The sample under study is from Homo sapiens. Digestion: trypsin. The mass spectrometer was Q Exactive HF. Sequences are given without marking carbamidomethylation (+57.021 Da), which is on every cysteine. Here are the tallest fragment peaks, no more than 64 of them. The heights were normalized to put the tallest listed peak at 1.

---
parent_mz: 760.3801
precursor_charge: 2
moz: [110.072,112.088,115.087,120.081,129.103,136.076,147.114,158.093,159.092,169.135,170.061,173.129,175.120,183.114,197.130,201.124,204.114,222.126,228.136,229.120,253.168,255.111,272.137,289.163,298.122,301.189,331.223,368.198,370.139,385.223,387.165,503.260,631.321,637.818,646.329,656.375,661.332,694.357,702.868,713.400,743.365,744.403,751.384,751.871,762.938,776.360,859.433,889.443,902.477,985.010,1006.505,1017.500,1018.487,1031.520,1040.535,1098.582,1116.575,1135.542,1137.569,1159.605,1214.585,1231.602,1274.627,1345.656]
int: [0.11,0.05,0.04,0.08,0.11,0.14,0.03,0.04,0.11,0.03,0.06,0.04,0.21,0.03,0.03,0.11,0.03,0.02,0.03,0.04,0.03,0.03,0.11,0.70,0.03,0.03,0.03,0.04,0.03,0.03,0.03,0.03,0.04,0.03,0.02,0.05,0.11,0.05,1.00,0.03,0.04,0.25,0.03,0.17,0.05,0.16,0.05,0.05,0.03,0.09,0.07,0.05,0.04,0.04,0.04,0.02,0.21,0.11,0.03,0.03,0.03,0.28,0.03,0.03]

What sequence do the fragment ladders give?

The 2+ precursor at m/z 760.3801 corresponds to a neutral mass of 1518.746 Da.

y ions: C-terminus first, starting mass water plus a proton (19.018):
y1 175.120: +156.102 = R
y2 289.163: +114.043 = N
y4 503.260: +214.097 = possibly D + V (order not shown)
y5 631.321: +128.061 = Q
y6 744.403: +113.082 = L/I
y7 859.433: +115.030 = D
y8 1006.505: +147.072 = F
y9 1135.542: +129.037 = E
Gap from the last y ion to MH+: 384.21 = a stretch that the mass alone does not identify

Reading from the N-terminal end, the b series starts at a proton (1.007):
b2 229.120: +228.113 = possibly D + L/I, or E + V, or M + P (order not shown)
b3 385.223: +156.103 = R
b5 661.332: +276.109 = possibly E + F (order not shown)
b6 776.360: +115.028 = D
b7 889.443: +113.083 = L/I
b8 1017.500: +128.057 = Q
b9 1116.575: +99.075 = V
b10 1231.602: +115.027 = D
b11 1345.656: +114.054 = N
What remains between the final b ion and the whole peptide (MH+, less water)? 156.09 = R

Combined: [228.113 Da]REFDLQVDNR. These steps give only the mass of each gap. L = Leu or Ile.

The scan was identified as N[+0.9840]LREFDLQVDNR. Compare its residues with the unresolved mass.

228.113: N[+0.9840]L, 228.111 by calculation
Peptide mass: 1518.743 Da (calculated).

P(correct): 0.99
Marked peaks:
ion	m/z
imm R-NH3	112.088
imm F	120.081
y1-NH3	158.093
y1	175.120
a2	201.124
internal QV	228.136
b2	229.120
y2-NH3	272.137
y2	289.163
b3-NH3	368.198
b3	385.223
y3-NH3	387.165
y4	503.260
y5	631.321
y10-NH3++	637.818
y10++	646.329
b5	661.332
y11-NH3++	694.357
y11++	702.868
y6	744.403
prec-H2O++	751.384
prec-NH3++	751.871
b6	776.360
y7	859.433
b7	889.443
y8	1006.505
b8	1017.500
b9	1116.575
y9	1135.542
b10-NH3	1214.585
b10	1231.602
y10-NH3	1274.627
b11	1345.656